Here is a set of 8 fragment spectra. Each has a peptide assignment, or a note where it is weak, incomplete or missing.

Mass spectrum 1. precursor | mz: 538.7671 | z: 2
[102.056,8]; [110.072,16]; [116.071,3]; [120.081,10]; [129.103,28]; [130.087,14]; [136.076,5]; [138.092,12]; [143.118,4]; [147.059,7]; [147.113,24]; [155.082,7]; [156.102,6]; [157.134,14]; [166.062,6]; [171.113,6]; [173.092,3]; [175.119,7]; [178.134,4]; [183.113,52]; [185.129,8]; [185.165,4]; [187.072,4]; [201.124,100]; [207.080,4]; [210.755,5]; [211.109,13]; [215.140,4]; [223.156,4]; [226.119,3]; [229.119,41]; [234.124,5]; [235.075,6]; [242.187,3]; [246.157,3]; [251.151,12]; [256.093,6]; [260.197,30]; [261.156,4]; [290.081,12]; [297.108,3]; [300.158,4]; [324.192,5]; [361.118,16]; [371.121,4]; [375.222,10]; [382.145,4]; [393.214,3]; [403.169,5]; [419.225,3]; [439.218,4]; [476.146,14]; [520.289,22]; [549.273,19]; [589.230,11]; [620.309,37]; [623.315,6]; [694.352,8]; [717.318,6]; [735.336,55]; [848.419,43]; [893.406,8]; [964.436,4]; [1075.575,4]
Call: EVLDAC[+71.0371]DIK
Probability: 0.90
Source protein: Malonyl CoA-acyl carrier protein transacylase (fabD, P71019); Precursor neutral mass: 1075.520 Da
Assignments:
[102.056,8] [a1]; [110.072,16] [unknown]; [116.071,3] [unknown]; [120.081,10] [unknown]; [129.103,28] [y1-H2O]; [130.087,14] [y1-NH3]; [136.076,5] [unknown]; [138.092,12] [unknown]; [143.118,4] [unknown]; [147.059,7] [unknown]; [147.113,24] [y1]; [155.082,7] [unknown]; [156.102,6] [unknown]; [157.134,14] [unknown]; [166.062,6] [unknown]; [171.113,6] [unknown]; [173.092,3] [unknown]; [175.119,7] [unknown]; [178.134,4] [unknown]; [183.113,52] [unknown]; [185.129,8] [unknown]; [185.165,4] [unknown]; [187.072,4] [int DA]; [201.124,100] [a2]; [207.080,4] [unknown]; [210.755,5] [unknown]; [211.109,13] [b2-H2O]; [215.140,4] [unknown]; [223.156,4] [unknown]; [226.119,3] [unknown]; [229.119,41] [b2]; [234.124,5] [unknown]; [235.075,6] [unknown]; [242.187,3] [y2-H2O]; [246.157,3] [unknown]; [251.151,12] [unknown]; [256.093,6] [unknown]; [260.197,30] [y2]; [261.156,4] [unknown]; [290.081,12] [int C[+71.0371]D]; [297.108,3] [unknown]; [300.158,4] [int LDA]; [324.192,5] [b3-H2O]; [361.118,16] [int DAC[+71.0371]]; [371.121,4] [unknown]; [375.222,10] [y3]; [382.145,4] [unknown]; [393.214,3] [unknown]; [403.169,5] [unknown]; [419.225,3] [unknown]; [439.218,4] [b4-H2O]; [476.146,14] [int DAC[+71.0371]D]; [520.289,22] [unknown]; [549.273,19] [y4]; [589.230,11] [unknown]; [620.309,37] [y5]; [623.315,6] [unknown]; [694.352,8] [unknown]; [717.318,6] [unknown]; [735.336,55] [y6]; [848.419,43] [y7]; [893.406,8] [unknown]; [964.436,4] [unknown]; [1075.575,4] [unknown]

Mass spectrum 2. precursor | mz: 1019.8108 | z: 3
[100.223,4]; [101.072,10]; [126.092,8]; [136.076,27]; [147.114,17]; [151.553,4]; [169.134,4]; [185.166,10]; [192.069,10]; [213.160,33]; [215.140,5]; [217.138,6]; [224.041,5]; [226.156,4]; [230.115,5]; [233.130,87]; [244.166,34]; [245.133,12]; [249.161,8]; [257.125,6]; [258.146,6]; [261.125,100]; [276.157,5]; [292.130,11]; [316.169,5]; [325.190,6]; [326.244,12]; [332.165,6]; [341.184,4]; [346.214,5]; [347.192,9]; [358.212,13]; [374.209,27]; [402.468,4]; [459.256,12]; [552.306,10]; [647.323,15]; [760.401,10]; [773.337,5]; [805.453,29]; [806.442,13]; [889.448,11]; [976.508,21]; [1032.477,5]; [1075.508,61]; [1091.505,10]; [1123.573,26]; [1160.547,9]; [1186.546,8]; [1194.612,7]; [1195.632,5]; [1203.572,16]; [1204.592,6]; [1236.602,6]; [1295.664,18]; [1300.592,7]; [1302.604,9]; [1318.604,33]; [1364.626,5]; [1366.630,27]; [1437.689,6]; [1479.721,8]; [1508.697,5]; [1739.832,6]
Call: MLATAIHM[Oxidation]M[Oxidation]QGTPYIYQGEELGMTNPK
Probability: 0.75
Also possible: M[Oxidation]LATAIHM[Oxidation]MQGTPYIYQGEELGMTNPK (0.15); M[Oxidation]LATAIHMM[Oxidation]QGTPYIYQGEELGMTNPK (0.10)
The fragments leave the site open.
Source protein: Trehalose-6-phosphate hydrolase (treA, P39795); Precursor neutral mass: 3056.411 Da
Assignments for the leading candidate:
[100.223,4] [unknown]; [101.072,10] [imm. Q]; [126.092,8] [unknown]; [136.076,27] [imm. Y]; [147.114,17] [y1]; [151.553,4] [unknown]; [169.134,4] [unknown]; [185.166,10] [unknown]; [192.069,10] [unknown]; [213.160,33] [unknown]; [215.140,5] [unknown]; [217.138,6] [a2]; [224.041,5] [unknown]; [226.156,4] [y2-H2O]; [230.115,5] [unknown]; [233.130,87] [unknown]; [244.166,34] [y2]; [245.133,12] [b2]; [249.161,8] [unknown]; [257.125,6] [unknown]; [258.146,6] [unknown]; [261.125,100] [unknown]; [276.157,5] [unknown]; [292.130,11] [unknown]; [316.169,5] [b3]; [325.190,6] [unknown]; [326.244,12] [unknown]; [332.165,6] [unknown]; [341.184,4] [y3-NH3]; [346.214,5] [unknown]; [347.192,9] [unknown]; [358.212,13] [y3]; [374.209,27] [int PYI]; [402.468,4] [unknown]; [459.256,12] [y4]; [552.306,10] [unknown]; [647.323,15] [y6]; [760.401,10] [y7]; [773.337,5] [unknown]; [805.453,29] [unknown]; [806.442,13] [unknown]; [889.448,11] [y8]; [976.508,21] [unknown]; [1032.477,5] [b9]; [1075.508,61] [y10]; [1091.505,10] [unknown]; [1123.573,26] [unknown]; [1160.547,9] [b10]; [1186.546,8] [y11-NH3]; [1194.612,7] [unknown]; [1195.632,5] [unknown]; [1203.572,16] [y11]; [1204.592,6] [unknown]; [1236.602,6] [unknown]; [1295.664,18] [unknown]; [1300.592,7] [b12-H2O]; [1302.604,9] [unknown]; [1318.604,33] [b12]; [1364.626,5] [unknown]; [1366.630,27] [y12]; [1437.689,6] [unknown]; [1479.721,8] [y13]; [1508.697,5] [unknown]; [1739.832,6] [y15]

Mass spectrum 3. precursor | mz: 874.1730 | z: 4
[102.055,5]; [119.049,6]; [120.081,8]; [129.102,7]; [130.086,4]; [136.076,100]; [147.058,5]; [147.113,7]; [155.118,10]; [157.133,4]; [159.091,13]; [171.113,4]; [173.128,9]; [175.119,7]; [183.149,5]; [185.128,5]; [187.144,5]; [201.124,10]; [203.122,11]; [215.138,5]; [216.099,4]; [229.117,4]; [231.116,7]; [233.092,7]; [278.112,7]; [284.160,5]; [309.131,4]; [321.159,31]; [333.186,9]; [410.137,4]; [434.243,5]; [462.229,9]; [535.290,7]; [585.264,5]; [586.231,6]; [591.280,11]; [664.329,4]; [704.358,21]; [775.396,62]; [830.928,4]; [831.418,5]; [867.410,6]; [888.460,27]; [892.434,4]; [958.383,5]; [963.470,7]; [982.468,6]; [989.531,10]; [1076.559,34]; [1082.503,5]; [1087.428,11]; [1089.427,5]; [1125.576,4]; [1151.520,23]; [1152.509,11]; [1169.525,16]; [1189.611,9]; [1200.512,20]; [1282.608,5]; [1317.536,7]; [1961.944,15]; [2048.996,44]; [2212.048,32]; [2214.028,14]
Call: YNGGGHPLASGASIYSWDEADRILADLETLC[+71.0371]K
Probability: 0.90
Source protein: Bifunctional oligoribonuclease and PAP phosphatase NrnA (nrnA, O34600); Precursor neutral mass: 3492.663 Da
Assignments:
[102.055,5] [imm. E]; [119.049,6] [unknown]; [120.081,8] [unknown]; [129.102,7] [y1-H2O]; [130.086,4] [y1-NH3]; [136.076,100] [imm. Y]; [147.058,5] [unknown]; [147.113,7] [y1]; [155.118,10] [unknown]; [157.133,4] [int LA-CO]; [159.091,13] [imm. W]; [171.113,4] [unknown]; [173.128,9] [int SI-CO]; [175.119,7] [unknown]; [183.149,5] [unknown]; [185.128,5] [int LA]; [187.144,5] [int TL-CO]; [201.124,10] [int SI]; [203.122,11] [unknown]; [215.138,5] [int TL]; [216.099,4] [int ASG]; [229.117,4] [int DL]; [231.116,7] [unknown]; [233.092,7] [unknown]; [278.112,7] [b2]; [284.160,5] [unknown]; [309.131,4] [int GGGH]; [321.159,31] [y2]; [333.186,9] [unknown]; [410.137,4] [unknown]; [434.243,5] [y3]; [462.229,9] [unknown]; [535.290,7] [y4]; [585.264,5] [b13++]; [586.231,6] [b6]; [591.280,11] [unknown]; [664.329,4] [y5]; [704.358,21] [unknown]; [775.396,62] [unknown]; [830.928,4] [y14++]; [831.418,5] [unknown]; [867.410,6] [b9]; [888.460,27] [y15++]; [892.434,4] [y7]; [958.383,5] [unknown]; [963.470,7] [y8]; [982.468,6] [unknown]; [989.531,10] [unknown]; [1076.559,34] [y9]; [1082.503,5] [b12]; [1087.428,11] [unknown]; [1089.427,5] [unknown]; [1125.576,4] [unknown]; [1151.520,23] [b13-H2O]; [1152.509,11] [b13-NH3]; [1169.525,16] [b13]; [1189.611,9] [unknown]; [1200.512,20] [unknown]; [1282.608,5] [b14]; [1317.536,7] [unknown]; [1961.944,15] [y16]; [2048.996,44] [y17]; [2212.048,32] [y18]; [2214.028,14] [unknown]

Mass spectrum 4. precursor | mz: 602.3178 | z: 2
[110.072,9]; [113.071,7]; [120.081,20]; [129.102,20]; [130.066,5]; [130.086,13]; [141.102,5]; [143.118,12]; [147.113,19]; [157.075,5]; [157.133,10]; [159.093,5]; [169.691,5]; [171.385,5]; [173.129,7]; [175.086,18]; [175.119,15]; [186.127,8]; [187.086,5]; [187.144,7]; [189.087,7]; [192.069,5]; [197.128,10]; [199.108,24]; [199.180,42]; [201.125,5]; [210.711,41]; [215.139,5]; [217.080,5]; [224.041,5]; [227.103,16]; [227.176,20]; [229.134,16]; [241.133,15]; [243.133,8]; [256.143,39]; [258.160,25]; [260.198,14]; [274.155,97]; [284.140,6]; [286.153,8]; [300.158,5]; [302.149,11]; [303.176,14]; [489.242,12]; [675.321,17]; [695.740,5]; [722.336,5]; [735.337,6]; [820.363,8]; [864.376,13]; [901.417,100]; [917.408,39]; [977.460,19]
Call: LLIEEGC[+71.0371]DIK
Probability: 0.90
Source protein: Succinate--CoA ligase [ADP-forming] subunit beta (sucC, P80886); Precursor neutral mass: 1202.621 Da
Assignments:
[110.072,9] [unknown]; [113.071,7] [unknown]; [120.081,20] [unknown]; [129.102,20] [y1-H2O]; [130.066,5] [unknown]; [130.086,13] [y1-NH3]; [141.102,5] [unknown]; [143.118,12] [unknown]; [147.113,19] [y1]; [157.075,5] [unknown]; [157.133,10] [unknown]; [159.093,5] [unknown]; [169.691,5] [unknown]; [171.385,5] [unknown]; [173.129,7] [unknown]; [175.086,18] [unknown]; [175.119,15] [unknown]; [186.127,8] [unknown]; [187.086,5] [unknown]; [187.144,7] [unknown]; [189.087,7] [unknown]; [192.069,5] [unknown]; [197.128,10] [unknown]; [199.108,24] [unknown]; [199.180,42] [a2]; [201.125,5] [unknown]; [210.711,41] [unknown]; [215.139,5] [unknown]; [217.080,5] [unknown]; [224.041,5] [unknown]; [227.103,16] [unknown]; [227.176,20] [b2]; [229.134,16] [unknown]; [241.133,15] [unknown]; [243.133,8] [unknown]; [256.143,39] [unknown]; [258.160,25] [unknown]; [260.198,14] [y2]; [274.155,97] [unknown]; [284.140,6] [unknown]; [286.153,8] [unknown]; [300.158,5] [unknown]; [302.149,11] [unknown]; [303.176,14] [unknown]; [489.242,12] [y8++]; [675.321,17] [unknown]; [695.740,5] [unknown]; [722.336,5] [unknown]; [735.337,6] [y6]; [820.363,8] [unknown]; [864.376,13] [y7]; [901.417,100] [unknown]; [917.408,39] [unknown]; [977.460,19] [y8]

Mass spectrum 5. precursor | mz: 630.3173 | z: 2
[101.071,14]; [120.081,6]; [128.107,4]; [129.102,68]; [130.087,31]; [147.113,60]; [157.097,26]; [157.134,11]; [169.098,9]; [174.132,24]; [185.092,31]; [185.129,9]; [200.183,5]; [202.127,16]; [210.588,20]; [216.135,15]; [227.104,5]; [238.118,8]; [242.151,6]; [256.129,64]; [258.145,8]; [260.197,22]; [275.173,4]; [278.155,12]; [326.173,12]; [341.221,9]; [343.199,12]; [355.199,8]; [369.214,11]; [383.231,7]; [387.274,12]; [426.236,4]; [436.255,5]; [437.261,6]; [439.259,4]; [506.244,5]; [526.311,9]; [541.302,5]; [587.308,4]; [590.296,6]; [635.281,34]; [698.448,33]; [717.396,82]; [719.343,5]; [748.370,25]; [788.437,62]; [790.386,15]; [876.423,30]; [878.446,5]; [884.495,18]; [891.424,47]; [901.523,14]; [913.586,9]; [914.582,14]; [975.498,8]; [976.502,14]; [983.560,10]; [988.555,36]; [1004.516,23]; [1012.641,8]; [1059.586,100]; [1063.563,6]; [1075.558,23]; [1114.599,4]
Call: SPALTAEWEQK
Probability: 0.99
Monoisotopic mass: 1258.6194 Da; Intensity explained: 38%; Bonds covered: 8 of 10; Source protein: DNA topoisomerase 3 (topB, P96583); Precursor neutral mass: 1258.620 Da
Assignments:
[101.071,14] [imm. Q]; [120.081,6] [unknown]; [128.107,4] [unknown]; [129.102,68] [y1-H2O]; [130.087,31] [y1-NH3]; [147.113,60] [y1]; [157.097,26] [a2]; [157.134,11] [unknown]; [169.098,9] [unknown]; [174.132,24] [unknown]; [185.092,31] [b2]; [185.129,9] [unknown]; [200.183,5] [unknown]; [202.127,16] [unknown]; [210.588,20] [unknown]; [216.135,15] [unknown]; [227.104,5] [unknown]; [238.118,8] [b3-H2O]; [242.151,6] [unknown]; [256.129,64] [b3]; [258.145,8] [y2-NH3]; [260.197,22] [unknown]; [275.173,4] [y2]; [278.155,12] [unknown]; [326.173,12] [unknown]; [341.221,9] [a4]; [343.199,12] [unknown]; [355.199,8] [unknown]; [369.214,11] [b4]; [383.231,7] [int PALT]; [387.274,12] [unknown]; [426.236,4] [unknown]; [436.255,5] [unknown]; [437.261,6] [unknown]; [439.259,4] [unknown]; [506.244,5] [unknown]; [526.311,9] [unknown]; [541.302,5] [b6]; [587.308,4] [unknown]; [590.296,6] [y4]; [635.281,34] [unknown]; [698.448,33] [unknown]; [717.396,82] [unknown]; [719.343,5] [y5]; [748.370,25] [unknown]; [788.437,62] [unknown]; [790.386,15] [y6]; [876.423,30] [unknown]; [878.446,5] [unknown]; [884.495,18] [unknown]; [891.424,47] [y7]; [901.523,14] [unknown]; [913.586,9] [unknown]; [914.582,14] [unknown]; [975.498,8] [unknown]; [976.502,14] [unknown]; [983.560,10] [unknown]; [988.555,36] [unknown]; [1004.516,23] [y8]; [1012.641,8] [unknown]; [1059.586,100] [unknown]; [1063.563,6] [unknown]; [1075.558,23] [y9]; [1114.599,4] [unknown]

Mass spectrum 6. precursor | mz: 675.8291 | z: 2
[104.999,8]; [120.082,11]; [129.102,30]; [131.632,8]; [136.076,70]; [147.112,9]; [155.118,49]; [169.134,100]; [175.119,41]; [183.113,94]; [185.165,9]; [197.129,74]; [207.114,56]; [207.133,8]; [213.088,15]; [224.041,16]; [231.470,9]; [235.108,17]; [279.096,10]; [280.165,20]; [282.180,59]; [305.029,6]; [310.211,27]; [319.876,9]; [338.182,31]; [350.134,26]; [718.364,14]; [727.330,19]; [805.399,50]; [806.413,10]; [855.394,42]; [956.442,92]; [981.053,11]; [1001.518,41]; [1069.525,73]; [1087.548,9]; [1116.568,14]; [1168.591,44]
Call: AYDPVSVEDISR
Probability: 0.90
Monoisotopic mass: 1349.6463 Da; Intensity explained: 27%; Bonds covered: 5 of 11; Source protein: Uncharacterized HTH-type transcriptional regulator YwcC (ywcC, P39601); Precursor neutral mass: 1349.644 Da
Assignments:
[104.999,8] [unknown]; [120.082,11] [unknown]; [129.102,30] [unknown]; [131.632,8] [unknown]; [136.076,70] [imm. Y]; [147.112,9] [unknown]; [155.118,49] [unknown]; [169.134,100] [unknown]; [175.119,41] [y1]; [183.113,94] [unknown]; [185.165,9] [unknown]; [197.129,74] [unknown]; [207.114,56] [a2]; [207.133,8] [unknown]; [213.088,15] [unknown]; [224.041,16] [unknown]; [231.470,9] [unknown]; [235.108,17] [b2]; [279.096,10] [unknown]; [280.165,20] [unknown]; [282.180,59] [unknown]; [305.029,6] [unknown]; [310.211,27] [unknown]; [319.876,9] [unknown]; [338.182,31] [unknown]; [350.134,26] [b3]; [718.364,14] [y6]; [727.330,19] [unknown]; [805.399,50] [y7]; [806.413,10] [unknown]; [855.394,42] [unknown]; [956.442,92] [unknown]; [981.053,11] [unknown]; [1001.518,41] [y9]; [1069.525,73] [unknown]; [1087.548,9] [unknown]; [1116.568,14] [y10]; [1168.591,44] [unknown]

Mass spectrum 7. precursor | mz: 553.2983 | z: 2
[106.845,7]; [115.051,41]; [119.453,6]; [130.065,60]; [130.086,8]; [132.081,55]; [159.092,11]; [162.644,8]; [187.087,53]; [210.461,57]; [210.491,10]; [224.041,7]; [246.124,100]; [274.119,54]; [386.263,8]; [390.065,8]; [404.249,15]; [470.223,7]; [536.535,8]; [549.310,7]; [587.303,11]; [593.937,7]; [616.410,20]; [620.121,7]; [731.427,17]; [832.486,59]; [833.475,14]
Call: SWTDIVSAVK
Probability: 0.90
Monoisotopic mass: 1104.5815 Da; Intensity explained: 43%; Bonds covered: 4 of 9; Source protein: Regulator of sigma-W protease RasP (rasP, O31754); Precursor neutral mass: 1104.582 Da
Assignments:
[106.845,7] [unknown]; [115.051,41] [unknown]; [119.453,6] [unknown]; [130.065,60] [unknown]; [130.086,8] [y1-NH3]; [132.081,55] [unknown]; [159.092,11] [imm. W]; [162.644,8] [unknown]; [187.087,53] [unknown]; [210.461,57] [unknown]; [210.491,10] [unknown]; [224.041,7] [unknown]; [246.124,100] [a2]; [274.119,54] [b2]; [386.263,8] [unknown]; [390.065,8] [unknown]; [404.249,15] [y4]; [470.223,7] [unknown]; [536.535,8] [unknown]; [549.310,7] [unknown]; [587.303,11] [unknown]; [593.937,7] [unknown]; [616.410,20] [y6]; [620.121,7] [unknown]; [731.427,17] [y7]; [832.486,59] [y8]; [833.475,14] [unknown]

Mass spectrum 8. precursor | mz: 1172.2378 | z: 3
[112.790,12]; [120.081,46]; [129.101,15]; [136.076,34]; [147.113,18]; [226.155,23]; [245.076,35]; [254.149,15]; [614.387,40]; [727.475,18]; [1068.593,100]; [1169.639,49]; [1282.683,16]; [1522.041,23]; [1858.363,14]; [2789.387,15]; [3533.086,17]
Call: FGVGPVIENGFYYDVEMDEAITPEDLPKIEK
Probability: 0.60
Precursor neutral mass: 3513.692 Da
Assignments:
[112.790,12] [unknown]; [120.081,46] [imm. F]; [129.101,15] [y1-H2O]; [136.076,34] [imm. Y]; [147.113,18] [y1]; [226.155,23] [int PK]; [245.076,35] [int DE]; [254.149,15] [int VGP]; [614.387,40] [y5]; [727.475,18] [y6]; [1068.593,100] [y9]; [1169.639,49] [y10]; [1282.683,16] [unknown]; [1522.041,23] [unknown]; [1858.363,14] [unknown]; [2789.387,15] [unknown]; [3533.086,17] [unknown]

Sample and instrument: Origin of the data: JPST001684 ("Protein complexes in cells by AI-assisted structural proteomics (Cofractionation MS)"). Species sampled: Bacillus subtilis subsp. subtilis str. 168. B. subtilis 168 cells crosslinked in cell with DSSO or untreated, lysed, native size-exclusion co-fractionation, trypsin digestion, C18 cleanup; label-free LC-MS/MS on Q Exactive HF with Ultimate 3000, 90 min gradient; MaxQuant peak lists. Digest: trypsin.